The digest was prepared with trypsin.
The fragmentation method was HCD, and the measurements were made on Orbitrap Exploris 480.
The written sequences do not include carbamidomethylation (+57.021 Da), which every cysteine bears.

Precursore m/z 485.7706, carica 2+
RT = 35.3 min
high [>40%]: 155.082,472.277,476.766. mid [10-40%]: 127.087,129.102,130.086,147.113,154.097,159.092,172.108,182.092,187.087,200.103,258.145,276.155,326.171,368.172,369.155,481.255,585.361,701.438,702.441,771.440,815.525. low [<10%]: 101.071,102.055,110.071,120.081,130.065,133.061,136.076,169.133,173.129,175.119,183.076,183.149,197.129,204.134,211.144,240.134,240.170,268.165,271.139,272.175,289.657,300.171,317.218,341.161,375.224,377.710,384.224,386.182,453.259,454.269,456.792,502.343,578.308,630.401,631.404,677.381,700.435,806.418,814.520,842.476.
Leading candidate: QAWLPVEK
Chance of being right: 99%
Chemical formula: C46H71N11O12; Bonds covered: 7 of 7; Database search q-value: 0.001; Observed mass: 969.527 Da; Peptide ends: one end was not made by the enzyme; Residues the ladder does not order: none
Peak annotations: y1 147.113 | y2 276.155 | y3 375.224 | y4 472.277 | y5 585.361 | y6 771.440 | y7 842.476 | b2 200.103 | b3 386.182 | y1-H2O 129.102 | y1-NH3 130.086 | y2-H2O 258.145 | y4-H2O 454.269 | y6-NH3++ 377.710 | b2-H2O 182.092 | b2-NH3 183.076 | b3-H2O 368.172 | b3-NH3 369.155 | b4-H2O 481.255 | b5-H2O 578.308 | b6-H2O 677.381 | b7-H2O 806.418 | a1 101.071 | a2 172.108 | parent-H2O++ 476.766 | internal-PV-CO 169.133 | internal-LP-CO 183.149 | internal-PV 197.129 | internal-LP 211.144 | internal-WL-CO 272.175 | internal-WL 300.171 | internal-PVE 326.171 | imm(E) 102.055 | imm(W) 159.092